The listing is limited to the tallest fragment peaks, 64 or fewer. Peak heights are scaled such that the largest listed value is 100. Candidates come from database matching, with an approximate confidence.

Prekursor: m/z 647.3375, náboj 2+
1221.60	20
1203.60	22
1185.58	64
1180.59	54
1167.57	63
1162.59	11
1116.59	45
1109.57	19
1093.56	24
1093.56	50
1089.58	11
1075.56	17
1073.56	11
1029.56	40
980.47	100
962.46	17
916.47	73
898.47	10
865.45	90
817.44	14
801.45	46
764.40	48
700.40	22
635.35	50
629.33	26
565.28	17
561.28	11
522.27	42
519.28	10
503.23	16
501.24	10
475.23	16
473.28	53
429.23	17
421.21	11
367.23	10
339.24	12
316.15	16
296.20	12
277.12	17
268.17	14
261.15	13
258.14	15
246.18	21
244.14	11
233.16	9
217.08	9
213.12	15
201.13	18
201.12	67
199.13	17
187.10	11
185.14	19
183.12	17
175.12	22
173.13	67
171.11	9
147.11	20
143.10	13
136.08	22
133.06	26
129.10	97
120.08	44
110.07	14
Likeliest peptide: ISLDTELTM(ox)VR
Match confidence: secure, 99%
Molecular formula: C54H96N14O20S
Precursor error: -3.2 ppm
Intensity explained: 50%
Bond coverage: 8 of 10
Interpreted peaks:
980.47: y8
865.45: y7
916.47: y8-CH4SO
173.13: a2
201.12: b2
1180.59: y10
1093.56: y9
635.35: y5
764.40: y6
801.45: y7-CH4SO
1116.59: y10-CH4SO
522.27: y4
1029.56: y9-CH4SO
175.12: y1
700.40: y6-CH4SO
429.23: b4
962.46: y8-H2O
1075.56: y9-H2O
316.15: internal SLD
296.20: b3-H2O
1162.59: y10-H2O

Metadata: Proteins were digested with trypsin.